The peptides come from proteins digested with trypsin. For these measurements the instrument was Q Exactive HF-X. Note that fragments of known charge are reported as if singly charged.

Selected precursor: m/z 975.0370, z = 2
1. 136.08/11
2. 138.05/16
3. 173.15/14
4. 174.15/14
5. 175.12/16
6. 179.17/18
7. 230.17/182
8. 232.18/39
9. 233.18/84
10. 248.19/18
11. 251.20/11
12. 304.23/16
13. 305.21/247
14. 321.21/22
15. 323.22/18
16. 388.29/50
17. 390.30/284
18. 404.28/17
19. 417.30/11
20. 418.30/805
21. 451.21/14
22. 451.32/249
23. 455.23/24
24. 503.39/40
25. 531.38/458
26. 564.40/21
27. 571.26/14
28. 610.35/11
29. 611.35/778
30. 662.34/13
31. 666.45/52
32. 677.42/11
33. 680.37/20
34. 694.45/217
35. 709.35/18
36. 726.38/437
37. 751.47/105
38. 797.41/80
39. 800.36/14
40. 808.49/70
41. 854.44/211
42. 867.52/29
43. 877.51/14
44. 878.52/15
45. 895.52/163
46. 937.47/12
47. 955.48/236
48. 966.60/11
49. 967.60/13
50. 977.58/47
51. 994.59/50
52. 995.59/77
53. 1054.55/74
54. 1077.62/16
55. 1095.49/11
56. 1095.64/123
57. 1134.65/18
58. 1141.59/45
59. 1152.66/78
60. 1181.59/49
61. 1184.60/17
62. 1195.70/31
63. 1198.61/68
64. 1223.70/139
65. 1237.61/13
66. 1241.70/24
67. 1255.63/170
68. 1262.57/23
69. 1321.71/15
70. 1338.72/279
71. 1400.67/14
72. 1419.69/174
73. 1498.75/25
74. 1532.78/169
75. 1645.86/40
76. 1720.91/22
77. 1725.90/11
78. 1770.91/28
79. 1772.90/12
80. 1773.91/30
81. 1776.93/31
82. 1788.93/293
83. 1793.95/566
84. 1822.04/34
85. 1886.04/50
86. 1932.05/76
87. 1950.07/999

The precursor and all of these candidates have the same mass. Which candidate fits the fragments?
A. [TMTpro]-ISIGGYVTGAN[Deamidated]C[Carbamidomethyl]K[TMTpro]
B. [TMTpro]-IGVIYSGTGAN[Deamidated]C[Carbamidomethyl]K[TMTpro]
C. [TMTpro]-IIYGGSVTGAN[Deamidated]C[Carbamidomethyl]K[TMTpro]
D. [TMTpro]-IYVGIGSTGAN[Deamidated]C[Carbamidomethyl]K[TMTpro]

Select C ([TMTpro]-IIYGGSVTGAN[Deamidated]C[Carbamidomethyl]K[TMTpro]).

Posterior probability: 0.99
Peak labels:
m/z 451.32: y1
m/z 611.35: y2
m/z 726.38: y3
m/z 797.41: y4
m/z 854.44: y5
m/z 955.48: y6
m/z 1054.55: y7
m/z 1141.59: y8
m/z 1198.61: y9
m/z 1255.63: y10
m/z 418.30: b1
m/z 531.38: b2
m/z 694.45: b3
m/z 751.47: b4
m/z 808.49: b5
m/z 895.52: b6
m/z 994.59: b7
m/z 1095.64: b8
m/z 1152.66: b9
m/z 1223.70: b10
m/z 1338.72: b11
m/z 1498.75: b12
m/z 709.35: y3-NH3
m/z 937.47: y6-H2O
m/z 1237.61: y10-H2O
m/z 1400.67: y11-H2O
m/z 877.51: b6-H2O
m/z 1077.62: b8-H2O
m/z 1134.65: b9-H2O
m/z 390.30: a1
m/z 503.39: a2
m/z 666.45: a3
m/z 867.52: a6
m/z 966.60: a7
m/z 1195.70: a10
m/z 136.08: imm Y
m/z 305.21: tag ion
m/z 878.52: b6-H2O 13C